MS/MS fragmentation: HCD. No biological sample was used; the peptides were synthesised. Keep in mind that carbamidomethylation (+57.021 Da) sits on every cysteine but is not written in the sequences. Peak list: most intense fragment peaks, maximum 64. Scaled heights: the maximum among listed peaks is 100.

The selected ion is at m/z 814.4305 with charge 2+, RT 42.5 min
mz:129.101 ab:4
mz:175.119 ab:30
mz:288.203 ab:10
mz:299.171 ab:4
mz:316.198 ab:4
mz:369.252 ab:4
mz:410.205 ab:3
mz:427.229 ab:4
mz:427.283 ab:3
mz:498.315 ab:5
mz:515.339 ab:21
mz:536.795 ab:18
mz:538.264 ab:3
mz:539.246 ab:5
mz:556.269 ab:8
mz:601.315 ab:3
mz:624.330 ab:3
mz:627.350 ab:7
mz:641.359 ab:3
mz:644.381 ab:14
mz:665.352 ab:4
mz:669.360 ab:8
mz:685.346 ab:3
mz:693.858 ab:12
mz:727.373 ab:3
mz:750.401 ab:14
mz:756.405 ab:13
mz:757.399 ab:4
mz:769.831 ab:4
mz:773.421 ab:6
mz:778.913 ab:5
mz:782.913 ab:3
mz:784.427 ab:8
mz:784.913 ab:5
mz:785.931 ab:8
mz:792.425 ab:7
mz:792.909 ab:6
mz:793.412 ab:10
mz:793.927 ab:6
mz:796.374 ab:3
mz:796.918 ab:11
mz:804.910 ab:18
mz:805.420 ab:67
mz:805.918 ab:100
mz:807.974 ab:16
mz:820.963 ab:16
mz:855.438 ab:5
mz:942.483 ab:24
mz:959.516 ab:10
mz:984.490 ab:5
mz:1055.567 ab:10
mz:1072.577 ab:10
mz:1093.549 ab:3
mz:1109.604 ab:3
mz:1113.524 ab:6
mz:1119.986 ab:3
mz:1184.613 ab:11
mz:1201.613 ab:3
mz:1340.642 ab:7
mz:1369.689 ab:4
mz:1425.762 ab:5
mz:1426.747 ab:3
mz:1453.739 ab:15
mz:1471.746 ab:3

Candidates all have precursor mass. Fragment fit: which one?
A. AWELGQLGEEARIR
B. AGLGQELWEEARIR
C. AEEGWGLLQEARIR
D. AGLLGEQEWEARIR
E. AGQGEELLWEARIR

Which one? B, AGLGQELWEEARIR. Tally of matched b and y ions: 12 for A, 24 for B, 10 for C, 14 for D and 11 for E.

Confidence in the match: very high
Fragment matches:
175.119  y1
288.203  y2
299.171  b4
410.205  b5-NH3
427.229  b5
427.283  y3-NH3
498.315  y4-NH3
515.339  y4
536.795  y8++
538.264  b6-H2O
539.246  b6-NH3
556.269  b6
601.315  y9++
627.350  y5-NH3
641.359  a7
644.381  y5
665.352  y10++
669.360  b7
685.346  y11-NH3++
693.858  y11++
727.373  b13++
750.401  y12++
756.405  y6-NH3
773.421  y6
778.913  y13++
805.420  parent-H2O++
805.918  parent-NH3++
855.438  b8
942.483  y7-NH3
959.516  y7
984.490  b9
1055.567  y8-NH3
1072.577  y8
1113.524  b10
1184.613  y9-NH3
1201.613  y9
1340.642  b12
1369.689  y11-NH3
1453.739  b13